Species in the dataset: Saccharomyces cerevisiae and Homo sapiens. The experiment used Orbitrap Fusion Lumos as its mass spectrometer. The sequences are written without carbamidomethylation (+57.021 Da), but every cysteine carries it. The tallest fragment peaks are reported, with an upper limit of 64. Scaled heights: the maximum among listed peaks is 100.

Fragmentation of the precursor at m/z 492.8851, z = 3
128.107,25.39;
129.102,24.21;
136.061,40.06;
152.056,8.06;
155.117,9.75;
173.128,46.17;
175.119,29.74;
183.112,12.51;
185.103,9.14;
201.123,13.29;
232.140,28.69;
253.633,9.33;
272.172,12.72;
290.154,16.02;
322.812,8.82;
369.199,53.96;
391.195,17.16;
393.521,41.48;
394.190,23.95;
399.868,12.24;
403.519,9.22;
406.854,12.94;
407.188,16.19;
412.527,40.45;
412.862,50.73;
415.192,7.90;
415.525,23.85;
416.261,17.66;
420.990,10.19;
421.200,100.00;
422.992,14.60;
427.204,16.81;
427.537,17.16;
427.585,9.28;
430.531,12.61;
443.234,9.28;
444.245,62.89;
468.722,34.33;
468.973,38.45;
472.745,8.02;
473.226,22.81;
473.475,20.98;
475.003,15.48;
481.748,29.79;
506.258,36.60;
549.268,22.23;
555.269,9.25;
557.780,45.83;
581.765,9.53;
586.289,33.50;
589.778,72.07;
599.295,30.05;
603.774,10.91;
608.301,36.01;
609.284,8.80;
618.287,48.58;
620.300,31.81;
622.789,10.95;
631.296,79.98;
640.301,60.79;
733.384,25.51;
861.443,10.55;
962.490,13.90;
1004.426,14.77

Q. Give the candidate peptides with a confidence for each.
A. VTS(ph)M(ox)TQLNHHGR
Probability: 98%

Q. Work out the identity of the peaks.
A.
* 175.119 = y1
* 232.140 = y2
* 369.199 = y3
* 185.103 = y3 2+
* 506.258 = y4
* 253.633 = y4 2+
* 620.300 = y5
* 733.384 = y6
* 861.443 = y7
* 962.490 = y8
* 481.748 = y8 2+
* 555.269 = y9 2+
* 201.123 = b2
* 472.745 = y8-H2O 2+
* 589.778 = y10-H3PO4 2+
* 640.301 = y11-H3PO4 2+
* 183.112 = b2-H2O
* 173.128 = a2